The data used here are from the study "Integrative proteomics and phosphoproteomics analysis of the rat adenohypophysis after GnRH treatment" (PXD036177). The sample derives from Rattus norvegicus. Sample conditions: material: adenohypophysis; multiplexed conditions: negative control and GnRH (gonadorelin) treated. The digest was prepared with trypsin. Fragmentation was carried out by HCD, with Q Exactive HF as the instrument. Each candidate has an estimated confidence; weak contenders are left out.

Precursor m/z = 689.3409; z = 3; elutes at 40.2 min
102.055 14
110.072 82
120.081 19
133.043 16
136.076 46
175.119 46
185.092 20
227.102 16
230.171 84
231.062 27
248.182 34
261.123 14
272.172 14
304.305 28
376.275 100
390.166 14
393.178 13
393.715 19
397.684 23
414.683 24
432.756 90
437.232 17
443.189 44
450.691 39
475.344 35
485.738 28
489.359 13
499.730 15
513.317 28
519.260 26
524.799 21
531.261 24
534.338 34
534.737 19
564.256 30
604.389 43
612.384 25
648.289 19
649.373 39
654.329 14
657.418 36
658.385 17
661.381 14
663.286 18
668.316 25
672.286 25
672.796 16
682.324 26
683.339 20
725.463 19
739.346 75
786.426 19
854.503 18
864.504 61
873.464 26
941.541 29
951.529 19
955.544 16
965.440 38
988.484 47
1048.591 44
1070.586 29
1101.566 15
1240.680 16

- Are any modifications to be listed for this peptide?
  Yes, it bears a TMT 6/10/11-plex tag on the N-terminus.

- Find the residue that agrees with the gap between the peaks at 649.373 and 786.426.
  It works out to 137.053, which fits histidine (H) (residue mass 137.059).

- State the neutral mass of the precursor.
  Applying (m/z − 1.00728) × 3 yields 2065.001 Da.

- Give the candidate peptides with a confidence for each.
  1. (tmt)-DSSYGPEIDSHDFVLR | very high, 99%

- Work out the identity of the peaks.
  imm E at 102.06; imm H at 110.07; imm F at 120.08; imm Y at 136.08; y(1) at 175.12; intact tag at 230.17; y(6)++ at 393.72; y(7)++ at 437.23; y(8)-H2O++ at 485.74; b(3) at 519.26; y(4) at 534.34; y(5) at 649.37; a(4) at 654.33; b(4) at 682.32; precursor-H2O+++ at 683.34; b(5) at 739.35; y(6) at 786.43; y(7) at 873.46; b(7) at 965.44; y(8) at 988.48; y(9) at 1101.57

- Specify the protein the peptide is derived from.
  CMP-N-acetylneuraminate-beta-galactosamide-alpha-2,3-sialyltransferase 1 (St3gal1, Q6H8N0), residues 153 to 168.

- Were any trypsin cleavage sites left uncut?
  Missed cleavages: none.

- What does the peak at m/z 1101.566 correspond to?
  Peak at m/z 1101.566, assigned y(9): the last 9 residues (IDSHDFVLR), charge 1+.

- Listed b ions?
  b3, b4, b5 and b7.